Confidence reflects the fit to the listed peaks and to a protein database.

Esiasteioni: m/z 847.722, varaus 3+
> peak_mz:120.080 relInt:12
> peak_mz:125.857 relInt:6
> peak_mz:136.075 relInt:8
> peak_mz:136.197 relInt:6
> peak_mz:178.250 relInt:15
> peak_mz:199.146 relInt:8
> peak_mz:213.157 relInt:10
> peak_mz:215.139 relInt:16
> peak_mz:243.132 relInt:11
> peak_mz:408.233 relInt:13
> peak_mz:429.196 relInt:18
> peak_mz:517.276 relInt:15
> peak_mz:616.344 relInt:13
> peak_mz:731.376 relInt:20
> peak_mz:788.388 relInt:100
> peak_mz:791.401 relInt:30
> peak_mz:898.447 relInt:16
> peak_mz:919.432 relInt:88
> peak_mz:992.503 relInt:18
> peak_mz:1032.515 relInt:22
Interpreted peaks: y4 at 517.28, y5 at 616.34, y6 at 731.38, y7 at 788.39, y8 at 919.43, y9 at 1032.52, b2 at 243.13, b4 at 429.20, a2 at 215.14, internal VV at 199.15, immonium F at 120.08
Rank 1: LEDAIEADQTFEM[+15.9949]LMGDVVENR
Certainty: 0.90
Theoretical neutral mass: 2540.1411 Da
Explained intensity: 72%
Cleavages seen: 8 of 21
Neutral mass: 2540.144 Da
Residues whose order the peaks leave open: L1-E2, D3-A4, I5-M13, V19-R22

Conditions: Species: Staphylococcus aureus. Digestion protease: trypsin. Source instrument: Orbitrap Fusion Lumos.